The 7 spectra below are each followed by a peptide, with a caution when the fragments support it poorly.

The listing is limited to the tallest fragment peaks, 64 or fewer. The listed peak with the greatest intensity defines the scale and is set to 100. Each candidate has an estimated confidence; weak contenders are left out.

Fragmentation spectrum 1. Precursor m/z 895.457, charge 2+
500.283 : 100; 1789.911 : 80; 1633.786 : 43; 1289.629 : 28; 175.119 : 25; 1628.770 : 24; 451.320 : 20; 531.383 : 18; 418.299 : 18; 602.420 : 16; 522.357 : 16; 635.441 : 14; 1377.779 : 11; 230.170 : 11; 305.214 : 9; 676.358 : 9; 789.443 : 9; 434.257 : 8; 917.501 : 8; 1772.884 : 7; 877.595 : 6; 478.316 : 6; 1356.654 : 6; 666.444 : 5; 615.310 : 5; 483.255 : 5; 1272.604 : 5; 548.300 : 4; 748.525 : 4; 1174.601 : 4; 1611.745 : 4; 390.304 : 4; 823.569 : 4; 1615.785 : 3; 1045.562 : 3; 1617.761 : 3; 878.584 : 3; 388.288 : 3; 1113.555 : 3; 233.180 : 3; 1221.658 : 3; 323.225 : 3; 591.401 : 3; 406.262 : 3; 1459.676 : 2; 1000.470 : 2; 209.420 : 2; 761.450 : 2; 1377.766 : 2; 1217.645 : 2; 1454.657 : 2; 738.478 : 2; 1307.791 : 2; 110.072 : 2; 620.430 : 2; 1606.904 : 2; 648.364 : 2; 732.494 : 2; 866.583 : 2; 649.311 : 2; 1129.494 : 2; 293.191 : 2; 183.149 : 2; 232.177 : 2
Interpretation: [TMTpro]-ENQLQQEDPLDR selected as M+1 (very strong, 99%)
PTMs: a TMTpro tag on the N-terminus
Molecular formula: C68[13C]7H122N20[15N]2O28
Explained intensity: 39%
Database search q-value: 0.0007
Precursor neutral mass: 1788.899 Da (M+1 peak)
Fragment assignments:
500.283 : 100 = y(4); 1789.911 : 80 = ?; 1633.786 : 43 = ?; 1289.629 : 28 = b(8); 175.119 : 25 = y(1); 1628.770 : 24 = ?; 451.320 : 20 = ?; 531.383 : 18 = ?; 418.299 : 18 = ?; 602.420 : 16 = ?; 522.357 : 16 = ?; 635.441 : 14 = ?; 1377.779 : 11 = ?; 230.170 : 11 = ?; 305.214 : 9 = intact tag; 676.358 : 9 = b(3); 789.443 : 9 = b(4); 434.257 : 8 = b(1); 917.501 : 8 = b(5); 1772.884 : 7 = ?; 877.595 : 6 = ?; 478.316 : 6 = ?; 1356.654 : 6 = ?; 666.444 : 5 = ?; 615.310 : 5 = y(5); 483.255 : 5 = y(4)-NH3; 1272.604 : 5 = b(8)-NH3; 548.300 : 4 = b(2); 748.525 : 4 = ?; 1174.601 : 4 = b(7); 1611.745 : 4 = ?; 390.304 : 4 = ?; 823.569 : 4 = ?; 1615.785 : 3 = ?; 1045.562 : 3 = b(6); 1617.761 : 3 = ?; 878.584 : 3 = ?; 388.288 : 3 = ?; 1113.555 : 3 = y(9); 233.180 : 3 = ?; 1221.658 : 3 = ?; 323.225 : 3 = ?; 591.401 : 3 = ?; 406.262 : 3 = a(1); 1459.676 : 2 = ?; 1000.470 : 2 = y(8); 209.420 : 2 = ?; 761.450 : 2 = a(4); 1377.766 : 2 = ?; 1217.645 : 2 = ?; 1454.657 : 2 = ?; 738.478 : 2 = ?; 1307.791 : 2 = ?; 110.072 : 2 = ?; 620.430 : 2 = ?; 1606.904 : 2 = ?; 648.364 : 2 = a(3); 732.494 : 2 = ?; 866.583 : 2 = ?; 649.311 : 2 = ?; 1129.494 : 2 = ?; 293.191 : 2 = ?; 183.149 : 2 = ?; 232.177 : 2 = ?

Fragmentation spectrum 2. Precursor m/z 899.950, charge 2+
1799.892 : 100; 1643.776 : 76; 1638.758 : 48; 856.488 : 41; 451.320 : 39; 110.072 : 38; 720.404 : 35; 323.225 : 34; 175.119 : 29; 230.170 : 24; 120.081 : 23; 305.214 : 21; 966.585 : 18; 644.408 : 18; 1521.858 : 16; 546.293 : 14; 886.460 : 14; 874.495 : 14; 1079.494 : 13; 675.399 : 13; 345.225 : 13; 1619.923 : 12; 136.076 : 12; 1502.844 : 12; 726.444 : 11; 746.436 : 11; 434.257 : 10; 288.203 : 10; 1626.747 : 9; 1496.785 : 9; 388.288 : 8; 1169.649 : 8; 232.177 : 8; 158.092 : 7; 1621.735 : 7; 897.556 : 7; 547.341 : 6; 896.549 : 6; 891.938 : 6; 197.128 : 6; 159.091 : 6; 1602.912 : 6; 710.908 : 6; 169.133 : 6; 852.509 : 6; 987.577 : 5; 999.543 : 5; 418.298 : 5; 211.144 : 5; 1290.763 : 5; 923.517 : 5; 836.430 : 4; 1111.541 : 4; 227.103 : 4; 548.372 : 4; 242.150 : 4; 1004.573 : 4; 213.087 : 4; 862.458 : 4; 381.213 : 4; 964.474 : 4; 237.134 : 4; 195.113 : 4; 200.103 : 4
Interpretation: [TMTpro]-DQGT[Dehydrated]FEDFVEGLR (weak, 45%); else [TMTpro]-D[Dehydrated]QGTFEDFVEGLR (weak, 45%)
The fragments leave the site open.
Precursor neutral mass: 1797.885 Da
Fragment assignments, assuming the first:
1799.892 : 100 = ?; 1643.776 : 76 = ?; 1638.758 : 48 = ?; 856.488 : 41 = ?; 451.320 : 39 = ?; 110.072 : 38 = ?; 720.404 : 35 = y(6); 323.225 : 34 = ?; 175.119 : 29 = y(1); 230.170 : 24 = ?; 120.081 : 23 = imm(F); 305.214 : 21 = intact tag; 966.585 : 18 = ?; 644.408 : 18 = ?; 1521.858 : 16 = ?; 546.293 : 14 = ?; 886.460 : 14 = ?; 874.495 : 14 = ?; 1079.494 : 13 = b(7); 675.399 : 13 = ?; 345.225 : 13 = y(3); 1619.923 : 12 = ?; 136.076 : 12 = ?; 1502.844 : 12 = ?; 726.444 : 11 = ?; 746.436 : 11 = ?; 434.257 : 10 = ?; 288.203 : 10 = y(2); 1626.747 : 9 = ?; 1496.785 : 9 = ?; 388.288 : 8 = ?; 1169.649 : 8 = ?; 232.177 : 8 = ?; 158.092 : 7 = y(1)-NH3; 1621.735 : 7 = ?; 897.556 : 7 = ?; 547.341 : 6 = ?; 896.549 : 6 = ?; 891.938 : 6 = ?; 197.128 : 6 = ?; 159.091 : 6 = ?; 1602.912 : 6 = ?; 710.908 : 6 = ?; 169.133 : 6 = ?; 852.509 : 6 = ?; 987.577 : 5 = ?; 999.543 : 5 = ?; 418.298 : 5 = ?; 211.144 : 5 = ?; 1290.763 : 5 = ?; 923.517 : 5 = ?; 836.430 : 4 = ?; 1111.541 : 4 = y(9); 227.103 : 4 = ?; 548.372 : 4 = ?; 242.150 : 4 = ?; 1004.573 : 4 = ?; 213.087 : 4 = ?; 862.458 : 4 = ?; 381.213 : 4 = ?; 964.474 : 4 = b(6); 237.134 : 4 = ?; 195.113 : 4 = ?; 200.103 : 4 = ?

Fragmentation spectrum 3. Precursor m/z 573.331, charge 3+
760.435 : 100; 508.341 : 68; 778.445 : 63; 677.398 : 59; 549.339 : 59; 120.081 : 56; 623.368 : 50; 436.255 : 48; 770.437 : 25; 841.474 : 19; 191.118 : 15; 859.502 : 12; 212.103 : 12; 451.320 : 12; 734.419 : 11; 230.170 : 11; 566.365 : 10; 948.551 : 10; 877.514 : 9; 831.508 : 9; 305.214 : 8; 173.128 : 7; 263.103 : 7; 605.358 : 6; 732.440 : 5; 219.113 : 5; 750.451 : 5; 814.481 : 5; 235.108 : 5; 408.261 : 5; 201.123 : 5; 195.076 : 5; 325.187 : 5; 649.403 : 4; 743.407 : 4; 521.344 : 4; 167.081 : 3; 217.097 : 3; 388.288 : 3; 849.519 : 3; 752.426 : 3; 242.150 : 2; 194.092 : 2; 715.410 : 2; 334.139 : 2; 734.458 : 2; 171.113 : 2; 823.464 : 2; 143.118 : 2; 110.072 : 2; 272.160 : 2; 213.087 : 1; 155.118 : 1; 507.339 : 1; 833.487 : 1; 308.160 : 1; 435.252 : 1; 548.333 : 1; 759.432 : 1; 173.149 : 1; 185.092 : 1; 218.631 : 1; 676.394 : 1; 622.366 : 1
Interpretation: [TMTpro]-MLQTVAFDGK[TMTpro] (very strong, 99%)
PTMs: a TMTpro tag on the N-terminus and a TMTpro tag on K10
Molecular formula: C65[13C]14H130N14[15N]4O21S
Explained intensity: 86%
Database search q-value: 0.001
Precursor neutral mass: 1716.971 Da
Termini: one end was not made by the enzyme
Fragment assignments:
760.435 : 100 = b(4)-H2O; 508.341 : 68 = y(2); 778.445 : 63 = b(4); 677.398 : 59 = b(3); 549.339 : 59 = b(2); 120.081 : 56 = imm(F); 623.368 : 50 = y(3); 436.255 : 48 = b(1); 770.437 : 25 = y(4); 841.474 : 19 = y(5); 191.118 : 15 = internal AF-CO; 859.502 : 12 = b(5)-H2O; 212.103 : 12 = ?; 451.320 : 12 = y(1); 734.419 : 11 = ?; 230.170 : 11 = ?; 566.365 : 10 = ?; 948.551 : 10 = b(6); 877.514 : 9 = b(5); 831.508 : 9 = ?; 305.214 : 8 = intact tag; 173.128 : 7 = internal TV-CO; 263.103 : 7 = internal FD; 605.358 : 6 = y(3)-H2O; 732.440 : 5 = ?; 219.113 : 5 = internal AF; 750.451 : 5 = a(4); 814.481 : 5 = ?; 235.108 : 5 = internal FD-CO; 408.261 : 5 = a(1); 201.123 : 5 = internal TV; 195.076 : 5 = ?; 325.187 : 5 = ?; 649.403 : 4 = a(3); 743.407 : 4 = ?; 521.344 : 4 = a(2); 167.081 : 3 = ?; 217.097 : 3 = ?; 388.288 : 3 = ?; 849.519 : 3 = a(5); 752.426 : 3 = y(4)-H2O; 242.150 : 2 = internal LQ; 194.092 : 2 = ?; 715.410 : 2 = ?; 334.139 : 2 = internal AFD; 734.458 : 2 = ?; 171.113 : 2 = internal VA; 823.464 : 2 = y(5)-H2O; 143.118 : 2 = internal VA-CO; 110.072 : 2 = ?; 272.160 : 2 = internal TVA; 213.087 : 1 = ?; 155.118 : 1 = ?; 507.339 : 1 = ?; 833.487 : 1 = ?; 308.160 : 1 = ?; 435.252 : 1 = ?; 548.333 : 1 = ?; 759.432 : 1 = ?; 173.149 : 1 = ?; 185.092 : 1 = ?; 218.631 : 1 = ?; 676.394 : 1 = ?; 622.366 : 1 = ?

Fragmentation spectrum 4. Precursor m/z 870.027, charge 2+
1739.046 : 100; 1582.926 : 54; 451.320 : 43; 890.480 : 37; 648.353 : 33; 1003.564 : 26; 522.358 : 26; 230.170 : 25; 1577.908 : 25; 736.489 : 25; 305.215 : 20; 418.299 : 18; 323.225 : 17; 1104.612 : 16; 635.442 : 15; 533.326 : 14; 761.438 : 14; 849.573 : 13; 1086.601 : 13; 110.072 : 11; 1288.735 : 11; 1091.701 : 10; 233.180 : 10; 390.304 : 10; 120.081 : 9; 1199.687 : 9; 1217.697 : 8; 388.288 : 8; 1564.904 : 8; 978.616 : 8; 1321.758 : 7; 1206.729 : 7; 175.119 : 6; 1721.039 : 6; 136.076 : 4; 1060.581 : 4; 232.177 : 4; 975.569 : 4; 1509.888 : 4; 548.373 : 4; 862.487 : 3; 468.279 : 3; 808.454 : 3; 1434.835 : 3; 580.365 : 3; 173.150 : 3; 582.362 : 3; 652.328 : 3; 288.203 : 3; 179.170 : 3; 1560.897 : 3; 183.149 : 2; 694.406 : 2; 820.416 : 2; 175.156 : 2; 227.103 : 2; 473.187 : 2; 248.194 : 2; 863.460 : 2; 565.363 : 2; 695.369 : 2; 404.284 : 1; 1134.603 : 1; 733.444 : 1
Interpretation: [TMTpro]-IDDLEITLAK[TMTpro] (weak, 50%); else [TMTpro]-IDDLELTLAK[TMTpro] (weak, 50%)
The I/L forms fit the peaks equally well.
Precursor neutral mass: 1738.039 Da
Fragment assignments, assuming the first:
1739.046 : 100 = precursor; 1582.926 : 54 = ?; 451.320 : 43 = y(1); 890.480 : 37 = b(5); 648.353 : 33 = b(3); 1003.564 : 26 = b(6); 522.358 : 26 = y(2); 230.170 : 25 = ?; 1577.908 : 25 = ?; 736.489 : 25 = y(4); 305.215 : 20 = intact tag; 418.299 : 18 = b(1); 323.225 : 17 = ?; 1104.612 : 16 = b(7); 635.442 : 15 = y(3); 533.326 : 14 = b(2); 761.438 : 14 = b(4); 849.573 : 13 = y(5); 1086.601 : 13 = b(7)-H2O; 110.072 : 11 = ?; 1288.735 : 11 = b(9); 1091.701 : 10 = y(7); 233.180 : 10 = ?; 390.304 : 10 = a(1); 120.081 : 9 = ?; 1199.687 : 9 = b(8)-H2O; 1217.697 : 8 = b(8); 388.288 : 8 = ?; 1564.904 : 8 = ?; 978.616 : 8 = y(6); 1321.758 : 7 = y(9); 1206.729 : 7 = y(8); 175.119 : 6 = ?; 1721.039 : 6 = ?; 136.076 : 4 = ?; 1060.581 : 4 = ?; 232.177 : 4 = ?; 975.569 : 4 = a(6); 1509.888 : 4 = ?; 548.373 : 4 = ?; 862.487 : 3 = a(5); 468.279 : 3 = ?; 808.454 : 3 = ?; 1434.835 : 3 = ?; 580.365 : 3 = ?; 173.150 : 3 = ?; 582.362 : 3 = ?; 652.328 : 3 = ?; 288.203 : 3 = ?; 179.170 : 3 = ?; 1560.897 : 3 = ?; 183.149 : 2 = ?; 694.406 : 2 = ?; 820.416 : 2 = ?; 175.156 : 2 = ?; 227.103 : 2 = ?; 473.187 : 2 = internal DDLE; 248.194 : 2 = ?; 863.460 : 2 = ?; 565.363 : 2 = ?; 695.369 : 2 = ?; 404.284 : 1 = ?; 1134.603 : 1 = ?; 733.444 : 1 = a(4)

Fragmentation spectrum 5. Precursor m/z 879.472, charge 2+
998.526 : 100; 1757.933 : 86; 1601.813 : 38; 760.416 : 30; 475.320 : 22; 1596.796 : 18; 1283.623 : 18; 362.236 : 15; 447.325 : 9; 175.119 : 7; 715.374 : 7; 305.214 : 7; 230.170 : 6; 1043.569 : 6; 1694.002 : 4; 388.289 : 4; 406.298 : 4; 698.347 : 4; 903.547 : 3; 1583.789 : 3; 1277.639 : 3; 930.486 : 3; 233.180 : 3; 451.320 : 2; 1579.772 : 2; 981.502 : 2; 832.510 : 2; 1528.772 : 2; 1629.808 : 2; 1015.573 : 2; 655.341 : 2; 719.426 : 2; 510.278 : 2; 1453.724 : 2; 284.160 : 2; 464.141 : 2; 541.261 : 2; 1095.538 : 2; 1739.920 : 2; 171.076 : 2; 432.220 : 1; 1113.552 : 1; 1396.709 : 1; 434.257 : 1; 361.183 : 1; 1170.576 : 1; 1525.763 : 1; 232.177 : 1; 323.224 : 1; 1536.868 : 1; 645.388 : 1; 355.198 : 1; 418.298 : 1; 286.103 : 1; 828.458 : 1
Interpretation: [TMTpro]-GLP[Oxidation]GDP[Oxidation]GLP[Oxidation]GLAGER (moderate, 75%)
Precursor neutral mass: 1756.929 Da
Fragment assignments:
998.526 : 100 = y(10); 1757.933 : 86 = precursor; 1601.813 : 38 = ?; 760.416 : 30 = b(5); 475.320 : 22 = b(2); 1596.796 : 18 = ?; 1283.623 : 18 = y(13); 362.236 : 15 = b(1); 447.325 : 9 = a(2); 175.119 : 7 = y(1); 715.374 : 7 = y(7); 305.214 : 7 = intact tag; 230.170 : 6 = ?; 1043.569 : 6 = b(8); 1694.002 : 4 = ?; 388.289 : 4 = ?; 406.298 : 4 = ?; 698.347 : 4 = y(7)-NH3; 903.547 : 3 = ?; 1583.789 : 3 = ?; 1277.639 : 3 = ?; 930.486 : 3 = b(7); 233.180 : 3 = ?; 451.320 : 2 = ?; 1579.772 : 2 = ?; 981.502 : 2 = y(10)-NH3; 832.510 : 2 = ?; 1528.772 : 2 = ?; 1629.808 : 2 = ?; 1015.573 : 2 = a(8); 655.341 : 2 = ?; 719.426 : 2 = ?; 510.278 : 2 = ?; 1453.724 : 2 = ?; 284.160 : 2 = internal LP[Oxidation]G; 464.141 : 2 = ?; 541.261 : 2 = internal P[Oxidation]GLAGE; 1095.538 : 2 = y(11)-H2O; 1739.920 : 2 = ?; 171.076 : 2 = internal P[Oxidation]G; 432.220 : 1 = y(4); 1113.552 : 1 = y(11); 1396.709 : 1 = y(14); 434.257 : 1 = ?; 361.183 : 1 = y(3); 1170.576 : 1 = y(12); 1525.763 : 1 = ?; 232.177 : 1 = ?; 323.224 : 1 = ?; 1536.868 : 1 = ?; 645.388 : 1 = b(4); 355.198 : 1 = internal P[Oxidation]GLA; 418.298 : 1 = ?; 286.103 : 1 = internal P[Oxidation]GD; 828.458 : 1 = y(8)

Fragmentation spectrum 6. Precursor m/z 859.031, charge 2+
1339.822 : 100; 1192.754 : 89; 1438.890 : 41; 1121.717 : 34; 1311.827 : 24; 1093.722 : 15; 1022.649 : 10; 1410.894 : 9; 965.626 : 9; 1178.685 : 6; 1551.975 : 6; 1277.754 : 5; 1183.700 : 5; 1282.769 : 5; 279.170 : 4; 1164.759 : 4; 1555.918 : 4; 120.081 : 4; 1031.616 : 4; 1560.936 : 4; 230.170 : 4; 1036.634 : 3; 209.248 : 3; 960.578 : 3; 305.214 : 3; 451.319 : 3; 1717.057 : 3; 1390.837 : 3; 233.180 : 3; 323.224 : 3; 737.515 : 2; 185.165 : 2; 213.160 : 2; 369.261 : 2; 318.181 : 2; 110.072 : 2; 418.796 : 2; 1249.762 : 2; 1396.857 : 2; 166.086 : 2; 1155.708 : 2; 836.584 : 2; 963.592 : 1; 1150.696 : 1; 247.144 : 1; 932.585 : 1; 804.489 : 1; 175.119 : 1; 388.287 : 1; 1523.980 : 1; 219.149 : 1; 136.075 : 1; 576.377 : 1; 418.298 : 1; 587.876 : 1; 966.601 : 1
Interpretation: [TMTpro]-K[TMTpro]VEGVAFVLF (very strong, 99%)
PTMs: a TMTpro tag on the N-terminus and a TMTpro tag on K1
Molecular formula: C71[13C]14H135N13[15N]4O19
Explained intensity: 82%
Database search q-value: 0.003
Precursor neutral mass: 1716.047 Da
Termini: one end was not made by the enzyme
Fragment assignments:
1339.822 : 100 = b(7); 1192.754 : 89 = b(6); 1438.890 : 41 = b(8); 1121.717 : 34 = b(5); 1311.827 : 24 = a(7); 1093.722 : 15 = a(5); 1022.649 : 10 = b(4); 1410.894 : 9 = a(8); 965.626 : 9 = b(3); 1178.685 : 6 = ?; 1551.975 : 6 = b(9); 1277.754 : 5 = ?; 1183.700 : 5 = ?; 1282.769 : 5 = ?; 279.170 : 4 = y(2); 1164.759 : 4 = a(6); 1555.918 : 4 = ?; 120.081 : 4 = imm(F); 1031.616 : 4 = ?; 1560.936 : 4 = ?; 230.170 : 4 = ?; 1036.634 : 3 = ?; 209.248 : 3 = ?; 960.578 : 3 = ?; 305.214 : 3 = intact tag; 451.319 : 3 = ?; 1717.057 : 3 = precursor; 1390.837 : 3 = ?; 233.180 : 3 = ?; 323.224 : 3 = ?; 737.515 : 2 = b(1); 185.165 : 2 = internal VL-CO; 213.160 : 2 = internal VL; 369.261 : 2 = ?; 318.181 : 2 = internal VAF; 110.072 : 2 = ?; 418.796 : 2 = ?; 1249.762 : 2 = ?; 1396.857 : 2 = ?; 166.086 : 2 = y(1); 1155.708 : 2 = ?; 836.584 : 2 = b(2); 963.592 : 1 = ?; 1150.696 : 1 = ?; 247.144 : 1 = internal FV; 932.585 : 1 = ?; 804.489 : 1 = ?; 175.119 : 1 = ?; 388.287 : 1 = ?; 1523.980 : 1 = a(9); 219.149 : 1 = internal FV-CO; 136.075 : 1 = ?; 576.377 : 1 = ?; 418.298 : 1 = ?; 587.876 : 1 = b(6)-H2O 2+; 966.601 : 1 = ?

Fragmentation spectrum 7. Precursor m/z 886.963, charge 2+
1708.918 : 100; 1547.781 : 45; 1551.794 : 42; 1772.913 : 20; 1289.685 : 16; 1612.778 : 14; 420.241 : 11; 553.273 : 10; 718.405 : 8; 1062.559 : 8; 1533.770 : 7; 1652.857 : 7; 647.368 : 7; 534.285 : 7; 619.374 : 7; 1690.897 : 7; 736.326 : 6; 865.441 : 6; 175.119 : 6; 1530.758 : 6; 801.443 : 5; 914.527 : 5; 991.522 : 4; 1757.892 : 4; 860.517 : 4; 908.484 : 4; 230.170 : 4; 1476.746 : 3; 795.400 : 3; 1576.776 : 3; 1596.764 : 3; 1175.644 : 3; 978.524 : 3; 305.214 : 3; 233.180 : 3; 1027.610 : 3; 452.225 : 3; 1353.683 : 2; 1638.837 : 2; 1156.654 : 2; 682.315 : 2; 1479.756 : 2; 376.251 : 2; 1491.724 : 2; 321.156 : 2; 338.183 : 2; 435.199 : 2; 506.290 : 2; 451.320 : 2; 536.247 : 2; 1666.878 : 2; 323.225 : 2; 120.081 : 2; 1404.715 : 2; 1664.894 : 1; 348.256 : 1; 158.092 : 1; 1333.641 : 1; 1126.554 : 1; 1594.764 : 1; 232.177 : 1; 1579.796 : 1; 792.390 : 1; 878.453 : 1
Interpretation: [TMTpro]-N[Deamidated]NIAM[Oxidation]ILETNYR (very strong, 99%)
PTMs: a TMTpro tag on the N-terminus, deamidation on N1 and oxidation on M5
Molecular formula: C70[13C]7H126N18[15N]2O25S
Explained intensity: 36%
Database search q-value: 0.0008
Precursor neutral mass: 1771.911 Da
Fragment assignments:
1708.918 : 100 = ?; 1547.781 : 45 = ?; 1551.794 : 42 = ?; 1772.913 : 20 = precursor; 1289.685 : 16 = y(11)-CH4SO; 1612.778 : 14 = ?; 420.241 : 11 = b(1); 553.273 : 10 = y(4); 718.405 : 8 = b(4); 1062.559 : 8 = y(9)-CH4SO; 1533.770 : 7 = ?; 1652.857 : 7 = ?; 647.368 : 7 = b(3); 534.285 : 7 = b(2); 619.374 : 7 = a(3); 1690.897 : 7 = ?; 736.326 : 6 = ?; 865.441 : 6 = b(5); 175.119 : 6 = y(1); 1530.758 : 6 = ?; 801.443 : 5 = b(5)-CH4SO; 914.527 : 5 = b(6)-CH4SO; 991.522 : 4 = y(8)-CH4SO; 1757.892 : 4 = ?; 860.517 : 4 = ?; 908.484 : 4 = y(7); 230.170 : 4 = ?; 1476.746 : 3 = ?; 795.400 : 3 = y(6); 1576.776 : 3 = ?; 1596.764 : 3 = ?; 1175.644 : 3 = y(10)-CH4SO; 978.524 : 3 = b(6); 305.214 : 3 = intact tag; 233.180 : 3 = ?; 1027.610 : 3 = b(7)-CH4SO; 452.225 : 3 = y(3); 1353.683 : 2 = y(11); 1638.837 : 2 = ?; 1156.654 : 2 = b(8)-CH4SO; 682.315 : 2 = y(5); 1479.756 : 2 = ?; 376.251 : 2 = ?; 1491.724 : 2 = ?; 321.156 : 2 = y(2)-NH3; 338.183 : 2 = y(2); 435.199 : 2 = y(3)-NH3; 506.290 : 2 = a(2); 451.320 : 2 = ?; 536.247 : 2 = y(4)-NH3; 1666.878 : 2 = ?; 323.225 : 2 = ?; 120.081 : 2 = ?; 1404.715 : 2 = ?; 1664.894 : 1 = ?; 348.256 : 1 = ?; 158.092 : 1 = y(1)-NH3; 1333.641 : 1 = ?; 1126.554 : 1 = y(9); 1594.764 : 1 = ?; 232.177 : 1 = ?; 1579.796 : 1 = ?; 792.390 : 1 = ?; 878.453 : 1 = precursor-NH3 2+

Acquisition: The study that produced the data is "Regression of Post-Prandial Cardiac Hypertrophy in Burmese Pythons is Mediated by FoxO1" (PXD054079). The sample was taken from Python bivittatus. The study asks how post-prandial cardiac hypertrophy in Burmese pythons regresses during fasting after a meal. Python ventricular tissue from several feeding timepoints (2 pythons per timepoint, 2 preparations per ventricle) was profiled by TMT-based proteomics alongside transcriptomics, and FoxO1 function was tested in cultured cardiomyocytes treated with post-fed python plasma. Proteolysis was carried out with trypsin. Which instrument? Q Exactive HF-X. Peaks come from MaxQuant's processed lists, in which most multiply charged fragments are given as 1+.